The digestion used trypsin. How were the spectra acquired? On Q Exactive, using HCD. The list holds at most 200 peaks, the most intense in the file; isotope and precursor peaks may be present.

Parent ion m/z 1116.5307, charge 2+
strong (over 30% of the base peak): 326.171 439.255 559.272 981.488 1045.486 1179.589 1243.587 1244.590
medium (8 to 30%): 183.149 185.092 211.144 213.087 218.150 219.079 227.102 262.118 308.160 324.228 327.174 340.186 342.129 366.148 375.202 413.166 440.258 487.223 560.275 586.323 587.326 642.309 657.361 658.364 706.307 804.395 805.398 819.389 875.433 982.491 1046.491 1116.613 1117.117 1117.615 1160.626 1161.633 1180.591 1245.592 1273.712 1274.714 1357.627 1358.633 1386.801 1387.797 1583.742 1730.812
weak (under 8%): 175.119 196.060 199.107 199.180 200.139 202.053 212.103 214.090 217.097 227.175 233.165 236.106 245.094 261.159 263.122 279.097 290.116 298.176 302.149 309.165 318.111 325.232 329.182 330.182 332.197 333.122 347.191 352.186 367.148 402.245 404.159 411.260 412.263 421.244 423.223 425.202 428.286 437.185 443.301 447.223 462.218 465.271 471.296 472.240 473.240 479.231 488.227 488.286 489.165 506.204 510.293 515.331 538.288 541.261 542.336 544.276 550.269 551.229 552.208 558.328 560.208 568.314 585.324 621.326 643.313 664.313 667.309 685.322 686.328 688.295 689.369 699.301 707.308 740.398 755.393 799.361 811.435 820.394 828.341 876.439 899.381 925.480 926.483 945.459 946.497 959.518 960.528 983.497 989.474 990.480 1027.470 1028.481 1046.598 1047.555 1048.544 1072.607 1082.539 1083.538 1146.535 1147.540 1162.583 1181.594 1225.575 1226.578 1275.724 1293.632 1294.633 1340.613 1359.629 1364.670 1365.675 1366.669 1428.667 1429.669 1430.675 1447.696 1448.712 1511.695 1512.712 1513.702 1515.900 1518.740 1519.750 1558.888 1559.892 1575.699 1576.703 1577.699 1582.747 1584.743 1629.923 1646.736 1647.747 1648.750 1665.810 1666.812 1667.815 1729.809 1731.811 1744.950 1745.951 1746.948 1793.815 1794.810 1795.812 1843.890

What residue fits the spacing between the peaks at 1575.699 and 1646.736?
Gap of 71.037 observed, consistent with residue mass 71.037 for alanine (A).

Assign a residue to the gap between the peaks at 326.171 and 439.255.
Measured gap 113.084 versus residue mass 113.084: a match to leucine or isoleucine (L/I).

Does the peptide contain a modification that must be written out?
Yes. Modification list: oxidation on M7 and oxidation on M15.

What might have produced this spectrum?
* DPIIFAM[+15.9949]ANPTPEIM[+15.9949]PDEAK: confident, 99%

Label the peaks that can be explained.
183.149: PI-CO internal
185.092: a2
199.107: PT internal
199.180: II-CO internal
200.139: y2-H2O
211.144: PI internal
212.103: NP internal
213.087: b2
214.090: b2 13C
218.150: y2
219.079: AM[+15.9949] internal
227.102: PE internal
227.175: II internal
233.165: IF-CO internal
245.094: M[+15.9949]P internal
261.159: IF internal
290.116: AM[+15.9949]A internal
298.176: a3
308.160: b3-H2O
309.165: b3-H2O 13C
324.228: PII internal
325.232: PII internal 13C
326.171: b3
327.174: b3 13C
329.182: y3-H2O
330.182: y3-H2O 13C
332.197: IFA internal
333.122: M[+15.9949]AN internal
340.186: PEI internal
342.129: PDE internal
347.191: y3
366.148: FAM[+15.9949] internal
367.148: FAM[+15.9949] internal 13C
404.159: AM[+15.9949]AN internal
411.260: a4
412.263: a4 13C
413.166: PDEA internal
421.244: b4-H2O
425.202: PTPE internal
437.185: FAM[+15.9949]A internal
439.255: b4
440.258: b4 13C
462.218: y4
471.296: PIIF internal
479.231: IFAM[+15.9949] internal
487.223: PEIM[+15.9949] internal
488.227: PEIM[+15.9949] internal 13C
489.165: M[+15.9949]PDE internal
538.288: PTPEI internal
541.261: y5-H2O
542.336: PIIFA internal
558.328: a5
559.272: y5
560.275: y5 13C
568.314: b5-H2O
586.323: b5
587.326: b5 13C
642.309: y6-CH4SO
643.313: y6-CH4SO 13C
657.361: b6
658.364: b6 13C
685.322: PTPEIM[+15.9949] internal
686.328: PTPEIM[+15.9949] internal 13C
688.295: y6-H2O
689.369: PIIFAM[+15.9949] internal
699.301: PEIM[+15.9949]PD internal
706.307: y6
707.308: y6 13C
740.398: b7-CH4SO
755.393: y7-CH4SO
804.395: b7
805.398: b7 13C
811.435: b8-CH4SO
819.389: y7
820.394: y7 13C
875.433: b8
876.439: b8 13C
925.480: b9-CH4SO
926.483: b9-CH4SO 13C
981.488: y9-CH4SO
982.491: y9-CH4SO 13C
983.497: y9-CH4SO 13C2
989.474: b9
990.480: b9 13C
1027.470: y9-H2O
1028.481: y9-H2O 13C
1045.486: y9
1046.491: y9 13C
1082.539: y10-CH4SO
1083.538: y10-CH4SO 13C
1146.535: y10
1147.540: y10 13C
1179.589: y11-CH4SO
1180.591: y11-CH4SO 13C
1181.594: y11-CH4SO 13C2
1225.575: y11-H2O
1226.578: y11-H2O 13C
1243.587: y11
1244.590: y11 13C
1245.592: y11 13C2
1293.632: y12-CH4SO
1294.633: y12-CH4SO 13C
1340.613: y12-NH3
1357.627: y12
1358.633: y12 13C
1359.629: y12 13C2
1364.670: y13-CH4SO
1365.675: y13-CH4SO 13C
1366.669: y13-CH4SO 13C2
1428.667: y13
1429.669: y13 13C
1430.675: y13 13C2
1511.695: y14-CH4SO
1575.699: y14
1576.703: y14 13C
1577.699: y14 13C2
1582.747: y15-CH4SO
1583.742: y15-CH4SO 13C
1584.743: y15-CH4SO 13C2
1646.736: y15
1647.747: y15 13C
1648.750: y15 13C2
1729.809: y16-CH4SO
1730.812: y16-CH4SO 13C
1731.811: y16-CH4SO 13C2
1793.815: y16

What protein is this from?
Malic protein NAD-binding protein (Cthe_0344, A3DCA3, Acetivibrio thermocellus), residues 277 to 296.

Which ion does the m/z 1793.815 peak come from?
m/z 1793.815: y16, the last 16 residues (FAMANPTPEIMPDEAK), charge 1+.